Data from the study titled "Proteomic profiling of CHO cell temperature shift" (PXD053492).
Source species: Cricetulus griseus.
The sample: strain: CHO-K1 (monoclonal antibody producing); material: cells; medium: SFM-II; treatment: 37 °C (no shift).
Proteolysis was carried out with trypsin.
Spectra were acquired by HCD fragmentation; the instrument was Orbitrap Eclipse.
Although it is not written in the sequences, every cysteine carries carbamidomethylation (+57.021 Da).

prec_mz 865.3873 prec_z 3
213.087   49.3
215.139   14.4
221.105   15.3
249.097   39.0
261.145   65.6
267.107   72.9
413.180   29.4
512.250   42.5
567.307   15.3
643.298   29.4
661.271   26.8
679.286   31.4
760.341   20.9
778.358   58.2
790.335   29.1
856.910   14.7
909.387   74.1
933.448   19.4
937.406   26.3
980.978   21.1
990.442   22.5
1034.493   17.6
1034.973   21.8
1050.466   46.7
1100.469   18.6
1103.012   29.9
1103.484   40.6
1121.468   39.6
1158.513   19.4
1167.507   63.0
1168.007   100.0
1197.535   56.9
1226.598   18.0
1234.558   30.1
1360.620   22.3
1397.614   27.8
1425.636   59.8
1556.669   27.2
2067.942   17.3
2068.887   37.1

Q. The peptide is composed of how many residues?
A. 20 amino acid residues.

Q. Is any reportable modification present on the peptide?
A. Negative.

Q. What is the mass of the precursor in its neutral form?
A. 2593.140 Da; that is (m/z − 1.00728) times 3.

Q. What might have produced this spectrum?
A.
- EHPWEVMPDLYFYRDPEEIE, 99%

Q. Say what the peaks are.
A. 1168.007 = b(18)++ 13C | 909.387 = b(7) | 267.107 = b(2) | 261.145 = y(2) | 1167.507 = b(18)++ | 778.358 = b(6) | 1197.535 = y(9) | 213.087 = internal PD | 1050.466 = y(8) | 512.250 = internal PWEV | 1121.468 = b(9) | 249.097 = b(2)-H2O | 679.286 = b(5) | 1234.558 = b(10) | 1103.012 = b(17)++ | 413.180 = internal PWE | 1397.614 = b(11) | 661.271 = b(5)-H2O | 1360.620 = y(10) | 760.341 = b(6)-H2O | 1158.513 = b(18)-H2O++

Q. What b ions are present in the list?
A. b2, b5, b6, b7, b9, b10, b11, b17 and b18.

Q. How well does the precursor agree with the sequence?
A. The calculated value is m/z 865.3897, and the resulting error is -2.7 ppm.

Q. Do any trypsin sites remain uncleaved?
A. 1 altogether: after R14.

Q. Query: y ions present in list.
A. y2, y8, y9 and y10.